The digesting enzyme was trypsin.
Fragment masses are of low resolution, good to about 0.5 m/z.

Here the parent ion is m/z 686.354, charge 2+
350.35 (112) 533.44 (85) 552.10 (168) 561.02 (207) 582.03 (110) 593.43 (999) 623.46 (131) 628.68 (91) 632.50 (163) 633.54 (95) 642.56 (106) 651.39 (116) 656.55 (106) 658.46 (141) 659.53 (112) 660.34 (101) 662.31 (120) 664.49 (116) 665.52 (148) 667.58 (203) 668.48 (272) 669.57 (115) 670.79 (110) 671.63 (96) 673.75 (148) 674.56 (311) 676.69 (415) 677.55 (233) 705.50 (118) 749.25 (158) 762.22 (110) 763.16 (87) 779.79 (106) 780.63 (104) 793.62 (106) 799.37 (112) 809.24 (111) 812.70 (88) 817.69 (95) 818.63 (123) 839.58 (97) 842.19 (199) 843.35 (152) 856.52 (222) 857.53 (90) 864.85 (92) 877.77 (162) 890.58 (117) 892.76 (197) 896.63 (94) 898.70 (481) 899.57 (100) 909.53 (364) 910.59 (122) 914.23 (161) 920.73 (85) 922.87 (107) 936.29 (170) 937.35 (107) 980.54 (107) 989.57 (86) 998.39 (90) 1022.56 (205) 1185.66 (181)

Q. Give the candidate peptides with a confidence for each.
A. SVYIC(cam)DFLLNK
Reliability: 0.99
Alternatives: none

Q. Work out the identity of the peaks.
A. 909.53 is y7+, 1022.56 is y8+ +I, 1185.66 is y9+ +Y, 593.43 is y9++, 350.35 is b3+ +SVY, 980.54 is b8-H2O+, 910.59 is y7+ 13C

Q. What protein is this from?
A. Dynein axonemal heavy chain 12 (A0A8W8L293), residues 1973 to 1983 (shared; other genes: 1).